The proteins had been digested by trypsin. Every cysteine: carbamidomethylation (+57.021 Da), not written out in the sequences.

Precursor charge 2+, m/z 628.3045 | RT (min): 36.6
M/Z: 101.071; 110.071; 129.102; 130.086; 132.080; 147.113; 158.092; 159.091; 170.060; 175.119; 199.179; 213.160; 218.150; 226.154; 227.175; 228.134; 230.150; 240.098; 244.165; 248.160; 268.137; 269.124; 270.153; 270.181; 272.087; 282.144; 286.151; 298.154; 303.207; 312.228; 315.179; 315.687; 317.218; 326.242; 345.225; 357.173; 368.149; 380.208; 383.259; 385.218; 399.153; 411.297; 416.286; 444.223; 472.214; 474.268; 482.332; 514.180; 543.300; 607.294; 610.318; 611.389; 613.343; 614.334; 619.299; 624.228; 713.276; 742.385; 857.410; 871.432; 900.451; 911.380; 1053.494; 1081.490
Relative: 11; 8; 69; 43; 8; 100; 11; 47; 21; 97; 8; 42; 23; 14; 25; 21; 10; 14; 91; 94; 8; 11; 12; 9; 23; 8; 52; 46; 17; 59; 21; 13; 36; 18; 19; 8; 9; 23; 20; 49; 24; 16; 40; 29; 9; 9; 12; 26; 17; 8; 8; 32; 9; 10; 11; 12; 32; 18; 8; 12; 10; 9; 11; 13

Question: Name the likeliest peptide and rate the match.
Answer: [Gln->pyro-Glu]-QQQEEREGLR
Confidence: 99%

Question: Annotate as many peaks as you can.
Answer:
y(1): 175.119
y(3): 345.225
y(4): 474.268
y(5)++: 315.687
y(6)++: 380.208
b(2): 240.098
b(7): 911.380
b(9): 1081.490
y(1)-NH3: 158.092
y(5)-NH3: 613.343
y(6)-NH3: 742.385
y(7)-NH3: 871.432
a(9): 1053.494
precursor-H2O++: 619.299
immonium Q: 101.071